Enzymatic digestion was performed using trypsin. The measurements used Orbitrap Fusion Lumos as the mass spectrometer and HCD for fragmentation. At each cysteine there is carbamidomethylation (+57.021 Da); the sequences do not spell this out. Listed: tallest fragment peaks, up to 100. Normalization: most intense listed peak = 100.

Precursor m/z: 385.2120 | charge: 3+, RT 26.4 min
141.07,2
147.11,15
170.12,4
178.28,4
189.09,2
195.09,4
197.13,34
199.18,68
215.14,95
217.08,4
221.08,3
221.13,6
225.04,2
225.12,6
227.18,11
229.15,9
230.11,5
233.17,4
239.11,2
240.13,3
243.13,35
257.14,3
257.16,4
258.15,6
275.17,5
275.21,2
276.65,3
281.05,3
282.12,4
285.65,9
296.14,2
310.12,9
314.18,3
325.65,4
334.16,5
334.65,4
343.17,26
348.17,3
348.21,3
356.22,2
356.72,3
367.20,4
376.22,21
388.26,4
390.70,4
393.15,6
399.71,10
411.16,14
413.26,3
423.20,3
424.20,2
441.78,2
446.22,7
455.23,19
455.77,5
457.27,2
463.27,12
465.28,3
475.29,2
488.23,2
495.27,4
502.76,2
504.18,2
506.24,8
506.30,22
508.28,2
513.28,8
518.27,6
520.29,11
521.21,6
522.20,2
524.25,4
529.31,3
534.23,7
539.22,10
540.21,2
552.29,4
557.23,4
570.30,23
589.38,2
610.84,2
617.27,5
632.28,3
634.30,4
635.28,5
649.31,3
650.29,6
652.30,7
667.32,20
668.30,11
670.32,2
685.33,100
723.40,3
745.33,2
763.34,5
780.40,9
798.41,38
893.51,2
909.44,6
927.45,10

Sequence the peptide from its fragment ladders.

Precursor m/z 385.2120, charge 3+, neutral mass 1152.614 Da.

Take water plus a proton (19.018) as the start and read the y series from the C-terminus:
y1 147.11: +128.09 = K
y2 275.17: +128.06 = Q
y3 376.22: +101.05 = T
y4 513.28: +137.06 = H
y5 570.30: +57.02 = G
y6 685.33: +115.03 = a gap consistent with D
y7 798.41: +113.08 = L/I
y8 927.45: +129.04 = E
Mass difference, last y ion to MH+: 226.17 = a gap consistent with L/I + L/I

Start at 1.007 (a proton) and follow the b series from the N-terminus:
b2 227.18: +226.17 = a gap consistent with L/I + L/I
b3 356.22: +129.04 = E

Sequence with mass gaps: (226.17 Da)EL(115.03 Da)GHTQK. L is written for L/I.

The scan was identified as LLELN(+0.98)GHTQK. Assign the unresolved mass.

The gap of 226.17 is LL, calculated 226.168.
The gap of 115.03 is N(+0.98), calculated 115.027.
Calculated mass 1152.614 Da; observed 1152.614 Da.

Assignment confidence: 0.99
Marked peaks: 147.11 [y1 +K], 275.17 [y2 +Q], 376.22 [y3 +T], 513.28 [y4 +H], 257.14 [y4++], 570.30 [y5 +G], 285.65 [y5++], 685.33 [y6 +N(+0.98)], 343.17 [y6++], 798.41 [y7 +L], 399.71 [y7++], 927.45 [y8 +E], 227.18 [b2 +LL], 356.22 [b3 +E], 257.16 [y2-H2O], 258.15 [y2-NH3], 495.27 [y4-H2O], 552.29 [y5-H2O], 276.65 [y5-H2O++], 667.32 [y6-H2O], 668.30 [y6-NH3], 334.16 [y6-H2O++], 334.65 [y6-NH3++], 780.40 [y7-H2O], 390.70 [y7-H2O++], 909.44 [y8-H2O], 455.23 [y8-H2O++], 199.18 [a2], 195.09 [int GH], 215.14 [int LE-CO], 225.12 [int LE-H2O], 230.11 [int TQ], 239.11 [int HT], 243.13 [int LE], 296.14 [int GHT], 310.12 [int N(+0.98)GH], 411.16 [int N(+0.98)GHT], 423.20 [int LN(+0.98)GH], 424.20 [int GHTQ]